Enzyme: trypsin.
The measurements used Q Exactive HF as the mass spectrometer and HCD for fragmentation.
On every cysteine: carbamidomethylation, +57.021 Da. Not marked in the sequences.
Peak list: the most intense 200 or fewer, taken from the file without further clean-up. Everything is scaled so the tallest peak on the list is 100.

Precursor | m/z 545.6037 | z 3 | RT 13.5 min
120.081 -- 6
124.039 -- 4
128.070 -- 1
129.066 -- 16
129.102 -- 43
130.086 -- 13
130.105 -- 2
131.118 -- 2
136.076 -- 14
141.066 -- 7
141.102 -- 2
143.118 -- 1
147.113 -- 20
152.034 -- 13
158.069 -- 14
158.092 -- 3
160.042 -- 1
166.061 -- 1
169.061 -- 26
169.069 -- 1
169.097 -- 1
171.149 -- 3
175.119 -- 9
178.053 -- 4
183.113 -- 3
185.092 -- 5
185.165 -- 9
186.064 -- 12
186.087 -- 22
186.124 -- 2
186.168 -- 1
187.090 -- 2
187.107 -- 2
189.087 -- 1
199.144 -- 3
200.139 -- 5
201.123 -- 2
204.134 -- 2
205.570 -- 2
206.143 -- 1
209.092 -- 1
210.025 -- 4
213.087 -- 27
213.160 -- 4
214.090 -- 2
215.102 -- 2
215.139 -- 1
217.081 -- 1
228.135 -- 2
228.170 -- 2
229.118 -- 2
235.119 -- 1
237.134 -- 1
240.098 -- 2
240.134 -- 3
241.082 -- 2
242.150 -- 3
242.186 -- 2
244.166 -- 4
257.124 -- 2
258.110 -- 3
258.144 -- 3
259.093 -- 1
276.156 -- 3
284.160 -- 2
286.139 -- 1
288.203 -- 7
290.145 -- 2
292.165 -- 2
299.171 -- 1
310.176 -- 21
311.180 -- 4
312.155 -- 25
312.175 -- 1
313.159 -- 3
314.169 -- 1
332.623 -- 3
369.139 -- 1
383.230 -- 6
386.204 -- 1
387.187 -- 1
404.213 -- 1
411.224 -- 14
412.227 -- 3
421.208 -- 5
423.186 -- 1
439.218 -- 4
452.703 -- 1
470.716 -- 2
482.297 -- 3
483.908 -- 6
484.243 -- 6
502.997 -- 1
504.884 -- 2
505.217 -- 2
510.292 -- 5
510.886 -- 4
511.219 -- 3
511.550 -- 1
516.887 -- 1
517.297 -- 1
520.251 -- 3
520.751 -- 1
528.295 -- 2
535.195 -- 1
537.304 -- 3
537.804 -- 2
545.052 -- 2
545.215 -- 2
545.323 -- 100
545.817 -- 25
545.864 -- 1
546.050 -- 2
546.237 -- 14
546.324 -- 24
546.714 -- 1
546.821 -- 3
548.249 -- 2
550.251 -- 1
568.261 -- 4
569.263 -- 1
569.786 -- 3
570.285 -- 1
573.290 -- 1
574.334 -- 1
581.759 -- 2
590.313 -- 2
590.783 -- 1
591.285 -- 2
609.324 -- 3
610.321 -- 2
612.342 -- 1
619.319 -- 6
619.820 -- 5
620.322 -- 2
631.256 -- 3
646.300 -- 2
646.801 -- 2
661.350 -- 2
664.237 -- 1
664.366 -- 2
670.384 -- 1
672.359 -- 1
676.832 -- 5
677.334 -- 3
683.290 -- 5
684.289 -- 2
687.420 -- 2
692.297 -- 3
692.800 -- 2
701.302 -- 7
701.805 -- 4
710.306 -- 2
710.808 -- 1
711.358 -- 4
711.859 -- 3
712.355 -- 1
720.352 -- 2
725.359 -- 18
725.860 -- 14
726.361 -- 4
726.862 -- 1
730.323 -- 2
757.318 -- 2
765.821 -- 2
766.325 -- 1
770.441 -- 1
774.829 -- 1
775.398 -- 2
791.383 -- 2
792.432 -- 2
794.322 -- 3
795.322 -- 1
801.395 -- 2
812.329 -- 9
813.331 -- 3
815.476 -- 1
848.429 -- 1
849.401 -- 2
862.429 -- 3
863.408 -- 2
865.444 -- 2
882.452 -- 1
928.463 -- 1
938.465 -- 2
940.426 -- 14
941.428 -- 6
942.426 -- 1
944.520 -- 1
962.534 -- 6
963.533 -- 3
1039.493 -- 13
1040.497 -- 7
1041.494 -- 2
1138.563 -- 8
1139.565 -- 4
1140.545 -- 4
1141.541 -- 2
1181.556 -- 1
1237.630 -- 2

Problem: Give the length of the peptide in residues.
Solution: It has 14 residues.

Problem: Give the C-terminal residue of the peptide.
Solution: Lysine (K)

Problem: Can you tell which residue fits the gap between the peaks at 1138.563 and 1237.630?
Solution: It works out to 99.067, which fits valine (V) (residue mass 99.068).

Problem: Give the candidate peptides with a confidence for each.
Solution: GQPDVVVKEDEEYK
Estimated confidence: secure

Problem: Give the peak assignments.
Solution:
| m/z | ion |
|---|---|
| 129.10 | y(1)-H2O |
| 130.09 | y(1)-NH3 |
| 130.11 | y(1)-H2O M+1 |
| 136.08 | Imm-Y |
| 147.11 | y(1) |
| 158.09 | a(2) |
| 169.06 | b(2)-NH3 |
| 186.09 | b(2) |
| 187.09 | b(2) M+1 |
| 292.17 | y(2)-H2O |
| 310.18 | y(2) |
| 311.18 | y(2) M+1 |
| 312.16 | int(PDV) |
| 313.16 | int(PDV) M+1 |
| 314.17 | int(DVV) |
| 411.22 | int(PDVV) |
| 412.23 | int(PDVV) M+1 |
| 421.21 | y(3)-H2O |
| 439.22 | y(3) |
| 470.72 | y(7)++ |
| 483.91 | y(12)+++ |
| 484.24 | y(12)+++ M+1 |
| 510.29 | int(PDVVV) |
| 520.25 | y(8)++ |
| 520.75 | y(8)++ M+1 |
| 550.25 | y(4)-H2O |
| 568.26 | y(4) |
| 569.26 | y(4) M+1 |
| 569.79 | y(9)++ |
| 570.29 | y(9)++ M+1 |
| 619.32 | y(10)++ |
| 619.82 | y(10)++ M+1 |
| 620.32 | y(10)++ M+2 |
| 676.83 | y(11)++ |
| 677.33 | y(11)++ M+1 |
| 683.29 | y(5) |
| 684.29 | y(5) M+1 |
| 725.36 | y(12)++ |
| 725.86 | y(12)++ M+1 |
| 726.36 | y(12)++ M+2 |
| 726.86 | y(12)++ M+3 |
| 794.32 | y(6)-H2O |
| 795.32 | y(6)-H2O M+1 |
| 812.33 | y(6) |
| 813.33 | y(6) M+1 |
| 940.43 | y(7) |
| 941.43 | y(7) M+1 |
| 942.43 | y(7) M+2 |
| 1039.49 | y(8) |
| 1040.50 | y(8) M+1 |
| 1041.49 | y(8) M+2 |
| 1138.56 | y(9) |
| 1139.57 | y(9) M+1 |
| 1237.63 | y(10) |